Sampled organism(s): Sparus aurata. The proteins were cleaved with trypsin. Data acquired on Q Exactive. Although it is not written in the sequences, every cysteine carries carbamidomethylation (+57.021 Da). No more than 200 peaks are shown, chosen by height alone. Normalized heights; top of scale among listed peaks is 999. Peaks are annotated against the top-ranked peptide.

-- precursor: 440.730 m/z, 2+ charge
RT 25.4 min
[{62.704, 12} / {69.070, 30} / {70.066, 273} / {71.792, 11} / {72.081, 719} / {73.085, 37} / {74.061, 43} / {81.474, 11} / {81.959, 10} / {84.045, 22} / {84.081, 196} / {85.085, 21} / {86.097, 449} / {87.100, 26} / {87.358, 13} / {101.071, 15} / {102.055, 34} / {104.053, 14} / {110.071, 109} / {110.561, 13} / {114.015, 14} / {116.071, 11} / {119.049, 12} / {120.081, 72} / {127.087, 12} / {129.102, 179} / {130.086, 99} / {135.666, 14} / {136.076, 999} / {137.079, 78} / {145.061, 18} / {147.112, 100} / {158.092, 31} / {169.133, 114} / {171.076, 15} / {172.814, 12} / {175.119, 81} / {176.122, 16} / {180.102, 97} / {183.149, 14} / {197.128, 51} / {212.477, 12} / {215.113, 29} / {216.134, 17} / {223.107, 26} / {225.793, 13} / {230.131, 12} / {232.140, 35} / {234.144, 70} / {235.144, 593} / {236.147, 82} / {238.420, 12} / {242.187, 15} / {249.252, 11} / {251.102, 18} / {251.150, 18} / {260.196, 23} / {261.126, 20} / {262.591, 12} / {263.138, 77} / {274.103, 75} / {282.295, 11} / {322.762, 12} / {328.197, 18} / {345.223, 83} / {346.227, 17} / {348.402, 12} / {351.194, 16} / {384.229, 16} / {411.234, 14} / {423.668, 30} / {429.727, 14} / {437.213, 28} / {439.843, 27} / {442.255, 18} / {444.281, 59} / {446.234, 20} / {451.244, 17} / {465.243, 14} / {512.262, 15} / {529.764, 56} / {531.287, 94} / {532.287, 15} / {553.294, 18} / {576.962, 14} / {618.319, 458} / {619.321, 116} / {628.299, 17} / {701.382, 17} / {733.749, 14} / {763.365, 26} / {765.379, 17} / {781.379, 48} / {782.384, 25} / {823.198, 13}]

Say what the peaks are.
175.119 y1, 232.140 y2, 345.223 y3, 531.287 y5, 618.319 y6, 781.379 y7, 263.138 b2, 158.092 y1-NH3, 215.113 y2-NH3, 328.197 y3-NH3, 763.365 y7-H2O, 235.144 a2, 145.061 int(SG), 223.107 int(YS-CO), 251.102 int(YS), 274.103 int(SGE), 72.081 immonium V, 84.045 immonium E-H2O, 86.097 immonium L/I, 102.055 immonium E, 136.076 immonium Y, 73.085 immonium V 13C, 87.100 immonium L/I 13C, 137.079 immonium Y 13C, 176.122 y1 13C, 236.147 a2 13C, 346.227 y3 13C, 532.287 y5 13C, 619.321 y6 13C, 782.384 y7 13C

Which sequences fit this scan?
1) VYSGEIGR - almost certain

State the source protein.
NADPH--cytochrome P450 reductase (POR, A0A671WTI9), residues 303 to 310.